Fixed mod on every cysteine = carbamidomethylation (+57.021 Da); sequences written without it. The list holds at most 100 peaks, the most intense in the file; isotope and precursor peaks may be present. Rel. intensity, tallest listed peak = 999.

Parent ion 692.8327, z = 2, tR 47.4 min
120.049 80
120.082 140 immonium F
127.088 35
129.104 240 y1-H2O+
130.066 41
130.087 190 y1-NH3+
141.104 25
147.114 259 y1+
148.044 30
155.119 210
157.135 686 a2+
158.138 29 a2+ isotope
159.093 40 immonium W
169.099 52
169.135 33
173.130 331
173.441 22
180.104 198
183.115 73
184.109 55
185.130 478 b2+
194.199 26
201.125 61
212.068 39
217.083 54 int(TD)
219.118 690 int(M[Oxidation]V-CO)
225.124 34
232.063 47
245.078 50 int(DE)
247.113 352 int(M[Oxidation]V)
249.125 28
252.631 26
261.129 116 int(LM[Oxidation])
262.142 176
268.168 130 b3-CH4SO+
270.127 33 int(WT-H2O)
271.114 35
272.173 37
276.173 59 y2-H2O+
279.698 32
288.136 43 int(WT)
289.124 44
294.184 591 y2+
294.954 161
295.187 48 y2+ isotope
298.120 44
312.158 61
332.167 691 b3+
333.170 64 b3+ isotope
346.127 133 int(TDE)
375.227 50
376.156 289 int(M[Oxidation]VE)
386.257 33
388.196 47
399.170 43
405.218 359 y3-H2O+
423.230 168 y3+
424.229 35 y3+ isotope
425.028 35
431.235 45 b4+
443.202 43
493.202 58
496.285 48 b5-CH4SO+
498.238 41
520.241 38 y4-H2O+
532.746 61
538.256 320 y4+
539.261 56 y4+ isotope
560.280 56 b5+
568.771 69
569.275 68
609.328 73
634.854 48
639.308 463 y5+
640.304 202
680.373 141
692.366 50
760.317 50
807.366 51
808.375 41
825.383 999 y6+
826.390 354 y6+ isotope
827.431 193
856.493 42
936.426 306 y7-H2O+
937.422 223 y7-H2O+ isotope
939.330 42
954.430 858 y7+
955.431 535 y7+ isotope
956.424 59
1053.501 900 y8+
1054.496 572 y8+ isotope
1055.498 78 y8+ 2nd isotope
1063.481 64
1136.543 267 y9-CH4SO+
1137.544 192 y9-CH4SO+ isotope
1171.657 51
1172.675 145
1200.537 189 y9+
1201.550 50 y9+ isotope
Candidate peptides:
1. ALM[Oxidation]VEWTDEFK (confidence 0.99)
Modifications: oxidation on M3; Chemical formula: C63H93N13O20S; Precursor error: +9.2 ppm; Intensity explained: 77%; Bonds covered: 9 of 10; Source protein: Signal transducing adapter molecule 1 (STAM, Q92783); Protein's organism: Homo sapiens; Observed mass: 1383.651 Da

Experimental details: Origin (species): Homo sapiens. Digested with trypsin. Ion dissociation was performed by HCD.